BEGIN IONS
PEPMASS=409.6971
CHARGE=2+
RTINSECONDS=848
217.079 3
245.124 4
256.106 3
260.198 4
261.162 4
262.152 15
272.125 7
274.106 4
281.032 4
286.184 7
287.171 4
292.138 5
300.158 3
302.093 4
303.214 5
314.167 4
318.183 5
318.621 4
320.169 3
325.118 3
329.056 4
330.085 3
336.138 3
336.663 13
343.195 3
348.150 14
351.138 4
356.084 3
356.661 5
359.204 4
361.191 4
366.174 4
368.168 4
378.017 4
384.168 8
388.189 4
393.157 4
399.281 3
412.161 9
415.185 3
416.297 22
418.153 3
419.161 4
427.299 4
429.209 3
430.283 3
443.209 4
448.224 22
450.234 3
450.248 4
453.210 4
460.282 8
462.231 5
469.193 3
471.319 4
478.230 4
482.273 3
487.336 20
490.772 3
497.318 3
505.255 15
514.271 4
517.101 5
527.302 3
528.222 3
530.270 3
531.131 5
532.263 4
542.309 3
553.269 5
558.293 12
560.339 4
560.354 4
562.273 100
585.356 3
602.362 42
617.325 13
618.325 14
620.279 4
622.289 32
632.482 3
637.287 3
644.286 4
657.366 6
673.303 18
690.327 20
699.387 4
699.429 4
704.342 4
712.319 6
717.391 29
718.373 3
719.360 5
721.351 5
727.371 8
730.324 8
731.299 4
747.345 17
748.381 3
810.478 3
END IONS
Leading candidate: AGQGGWSR (confidence 0.99)
Modifications: none | Formula: C34H51N13O11 | Calculated monoisotopic mass: 817.3831 Da | Protein: Nickel/cobalt transporter regulator (CCNA_02205, A0A0H3C9T6) | Position in protein: 70-77 | Species: Caulobacter vibrioides | Observed mass: 817.380 Da | Residues whose order the peaks leave open: none
Ions assigned:
245.124: y2-NH3
262.152: y2
336.663: y6-H2O 2+
448.224: y3
505.255: y4
562.273: y5
644.286: b7
673.303: y6-NH3
690.327: y6
730.324: y7-NH3
747.345: y7

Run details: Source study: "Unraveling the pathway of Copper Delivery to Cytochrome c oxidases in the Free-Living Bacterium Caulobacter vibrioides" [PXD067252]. Origin (species): Caulobacter vibrioides NA1000. Recorded for this sample: strain: NA1000; material: whole cells. The proteins were cleaved with trypsin. For these measurements the instrument was timsTOF Pro.